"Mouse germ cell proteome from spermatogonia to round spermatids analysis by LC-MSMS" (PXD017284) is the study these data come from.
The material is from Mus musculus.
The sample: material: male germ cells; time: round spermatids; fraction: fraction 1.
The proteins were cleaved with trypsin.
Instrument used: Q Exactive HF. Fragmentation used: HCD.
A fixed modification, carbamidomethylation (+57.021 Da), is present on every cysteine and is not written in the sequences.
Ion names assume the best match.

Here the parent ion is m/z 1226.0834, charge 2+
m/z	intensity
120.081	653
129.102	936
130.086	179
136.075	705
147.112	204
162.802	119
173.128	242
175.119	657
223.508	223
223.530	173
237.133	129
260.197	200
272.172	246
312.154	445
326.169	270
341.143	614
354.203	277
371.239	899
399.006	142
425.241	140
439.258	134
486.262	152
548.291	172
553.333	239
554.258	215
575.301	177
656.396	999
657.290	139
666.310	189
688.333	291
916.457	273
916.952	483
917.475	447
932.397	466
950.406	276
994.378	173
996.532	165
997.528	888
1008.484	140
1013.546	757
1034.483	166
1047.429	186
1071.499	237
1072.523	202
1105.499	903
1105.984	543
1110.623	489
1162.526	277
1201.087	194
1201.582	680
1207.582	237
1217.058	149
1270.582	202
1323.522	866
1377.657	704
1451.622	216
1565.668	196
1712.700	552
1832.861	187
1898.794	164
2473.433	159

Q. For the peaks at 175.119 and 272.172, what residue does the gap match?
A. Gap 97.053: proline (P), residue mass 97.053.

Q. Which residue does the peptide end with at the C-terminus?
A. Residue: arginine (R).

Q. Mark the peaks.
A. y1 +R at 175.12 | y2 +P at 272.17 | y3 +V at 371.24 | y4 +D at 486.26 | y6 +SD at 688.33 | y8 +ED at 932.40 | y9 +D at 1047.43 | y11 +FE at 1323.52 | y12 +K at 1451.62 | y13 +N at 1565.67 | y19(2+) at 1105.50 | b5 at 553.33 | b10-18 at 1110.62 | b16-18 at 1832.86 | b16-18(2+) at 916.95 | int. PVD at 312.15 | int. LPVD at 425.24 | Imm-F at 120.08

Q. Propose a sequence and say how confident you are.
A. KLPVDSVFNKFEDEDSDDVPR 99%